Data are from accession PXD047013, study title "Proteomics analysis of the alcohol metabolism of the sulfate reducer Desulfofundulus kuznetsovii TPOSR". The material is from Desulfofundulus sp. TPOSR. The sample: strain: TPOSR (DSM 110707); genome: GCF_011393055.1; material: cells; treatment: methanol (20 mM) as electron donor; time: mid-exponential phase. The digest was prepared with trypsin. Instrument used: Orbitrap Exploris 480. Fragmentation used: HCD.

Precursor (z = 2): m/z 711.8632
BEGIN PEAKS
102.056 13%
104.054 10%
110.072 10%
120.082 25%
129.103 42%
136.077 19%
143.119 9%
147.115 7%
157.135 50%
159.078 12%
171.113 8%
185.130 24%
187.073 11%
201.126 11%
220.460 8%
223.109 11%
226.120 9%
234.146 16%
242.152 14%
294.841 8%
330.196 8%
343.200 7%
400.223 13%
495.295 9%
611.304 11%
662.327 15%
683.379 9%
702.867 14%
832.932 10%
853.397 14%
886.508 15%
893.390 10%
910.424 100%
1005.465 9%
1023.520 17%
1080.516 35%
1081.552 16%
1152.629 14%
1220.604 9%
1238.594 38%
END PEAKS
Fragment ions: {"147.115": "y1", "234.146": "y2", "853.397": "y7", "910.424": "y8", "1023.520": "y9", "1080.516": "y10", "1238.594": "y12", "185.130": "b2", "242.152": "b3", "343.200": "b4", "400.223": "b5", "129.103": "y1-H2O", "893.390": "y8-NH3", "1220.604": "y12-H2O", "495.295": "b6-H2O", "157.135": "a2", "702.867": "precursor-H2O 2+", "143.119": "int. LG-CO", "159.078": "int. GT", "171.113": "int. LG", "187.073": "int. GE", "201.126": "int. LS", "102.056": "imm E", "120.082": "imm F"}
Top candidate: ALGTGIGEDFDLSK
Posterior probability: 0.75
Competing matches: ALGTGIGEDFDISK, probability 0.20
Leucine and isoleucine cannot be told apart here.
Measured neutral mass: 1421.712 Da